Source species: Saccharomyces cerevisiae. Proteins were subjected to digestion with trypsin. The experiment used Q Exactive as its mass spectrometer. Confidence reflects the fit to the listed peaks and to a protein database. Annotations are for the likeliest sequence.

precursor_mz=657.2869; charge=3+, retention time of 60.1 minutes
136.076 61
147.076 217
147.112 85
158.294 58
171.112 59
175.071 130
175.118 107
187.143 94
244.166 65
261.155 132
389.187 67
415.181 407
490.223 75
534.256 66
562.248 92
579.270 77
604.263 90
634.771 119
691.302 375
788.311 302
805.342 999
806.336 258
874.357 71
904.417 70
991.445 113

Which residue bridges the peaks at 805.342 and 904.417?
A residue mass of 99.068, that of valine (V), matches the observed gap of 99.075.

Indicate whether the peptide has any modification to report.
None to report.

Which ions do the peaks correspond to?
147.076 [a2+] | 147.112 [y1+] | 175.071 [b2+] | 261.155 [y2+] | 415.181 [internal-PTTD] | 490.223 [y4+] | 562.248 [internal-PTTDF] | 604.263 [y5+] | 691.302 [y6+] | 788.311 [y7-NH3+] | 805.342 [y7+] | 904.417 [y8+] | 991.445 [y9+]

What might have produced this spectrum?
SSPTTDFQDSVNSNNDNK
Confidence: secure, 99%

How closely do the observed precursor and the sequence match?
+4.6 ppm, based on a calculated m/z of 657.2838.

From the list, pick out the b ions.
b2.